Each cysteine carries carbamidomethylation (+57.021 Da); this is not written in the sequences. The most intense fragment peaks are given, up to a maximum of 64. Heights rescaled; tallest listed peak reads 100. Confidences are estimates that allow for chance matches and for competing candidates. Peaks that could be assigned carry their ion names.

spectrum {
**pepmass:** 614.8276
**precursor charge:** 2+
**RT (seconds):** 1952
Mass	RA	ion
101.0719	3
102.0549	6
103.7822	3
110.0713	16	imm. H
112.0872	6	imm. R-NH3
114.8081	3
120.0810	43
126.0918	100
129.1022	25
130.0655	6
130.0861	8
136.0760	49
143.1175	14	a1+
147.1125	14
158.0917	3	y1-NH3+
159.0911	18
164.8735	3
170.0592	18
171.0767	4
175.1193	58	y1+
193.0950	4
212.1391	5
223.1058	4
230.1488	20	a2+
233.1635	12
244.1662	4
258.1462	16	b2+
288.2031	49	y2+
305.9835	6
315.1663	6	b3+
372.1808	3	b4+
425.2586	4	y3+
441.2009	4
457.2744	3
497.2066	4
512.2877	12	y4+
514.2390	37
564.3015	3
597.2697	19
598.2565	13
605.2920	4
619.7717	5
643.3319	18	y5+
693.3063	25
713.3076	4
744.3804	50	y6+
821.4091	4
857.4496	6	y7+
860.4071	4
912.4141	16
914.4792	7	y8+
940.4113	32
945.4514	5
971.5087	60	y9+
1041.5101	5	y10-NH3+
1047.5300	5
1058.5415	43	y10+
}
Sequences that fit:
1. (+42.01)-KSGGITMSHLR (medium)
2. K(+42.01)SGGITMSHLR (very low)
The fragments leave the site open.
Protein match: Pyruvate:ferredoxin oxidoreductase (pfo, Q183B6); Neutral mass: 1227.641 Da

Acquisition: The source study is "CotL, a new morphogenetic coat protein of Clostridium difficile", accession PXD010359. Sample origin: Clostridioides difficile 630. Spore protein pellets in 8 M urea/100 mM NH4HCO3, sonicated, reduced (TCEP), alkylated (iodoacetamide), digested with Lys-C then trypsin, C18 desalted; nLC-1000 coupled to Q Exactive HF, DDA. The sample: strain: 630; material: spores; extract: total spore proteins, urea 8 M. Cleaved with trypsin. Instrument: Q Exactive HF; fragmentation: HCD.